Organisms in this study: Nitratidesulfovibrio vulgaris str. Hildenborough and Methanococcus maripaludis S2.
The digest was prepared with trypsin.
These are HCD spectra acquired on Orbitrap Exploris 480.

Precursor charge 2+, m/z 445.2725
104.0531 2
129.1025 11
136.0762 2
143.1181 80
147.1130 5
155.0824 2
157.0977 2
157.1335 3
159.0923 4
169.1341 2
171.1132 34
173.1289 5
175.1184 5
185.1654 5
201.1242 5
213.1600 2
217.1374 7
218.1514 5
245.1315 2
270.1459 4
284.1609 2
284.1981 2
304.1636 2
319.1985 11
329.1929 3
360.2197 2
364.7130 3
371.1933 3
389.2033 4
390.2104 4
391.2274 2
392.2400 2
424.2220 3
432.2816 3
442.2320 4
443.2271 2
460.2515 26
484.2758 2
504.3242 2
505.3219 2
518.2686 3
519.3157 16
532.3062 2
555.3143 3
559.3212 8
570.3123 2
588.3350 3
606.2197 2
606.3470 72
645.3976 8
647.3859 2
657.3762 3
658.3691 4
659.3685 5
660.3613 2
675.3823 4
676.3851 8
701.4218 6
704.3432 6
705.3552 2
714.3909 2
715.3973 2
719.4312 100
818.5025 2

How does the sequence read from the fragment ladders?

The precursor at m/z 445.2725, charge 2+, has a neutral mass of 888.530 Da.

The y series is read from the C-terminus and starts from water plus a proton (19.018):
y1 147.1130: +128.0952 = K
y2 218.1514: +71.0384 = A
y3 319.1985: +101.0471 = T
y4 432.2816: +113.0831 = L/I
y5 519.3157: +87.0341 = S
y6 606.3470: +87.0313 = S
y7 719.4312: +113.0842 = L/I
y8 818.5025: +99.0713 = V
Gap from the last y ion to MH+: 71.04 = A

Reading from the N-terminal end, the b series starts at a proton (1.007):
b2 171.1132: +170.1059 = a gap consistent with A + V, or G + L/I
b3 284.1981: +113.0849 = L/I

Peptide match AVISSLTAK; calc. mass 888.528 Da. The steps do not tell L from I, so the letters chosen there are not shown by the ladders.

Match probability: 0.99
Fragment matches: 129.1025 (y1-H2O), 143.1181 (a2), 147.1130 (y1), 171.1132 (b2), 185.1654 (internal VI-CO), 201.1242 (y2-NH3), 213.1600 (internal VI), 218.1514 (y2), 284.1981 (b3), 319.1985 (y3), 360.2197 (y7²⁺), 389.2033 (internal SSLT), 432.2816 (y4), 519.3157 (y5), 588.3350 (y6-H2O), 606.3470 (y6), 701.4218 (y7-H2O), 719.4312 (y7), 818.5025 (y8)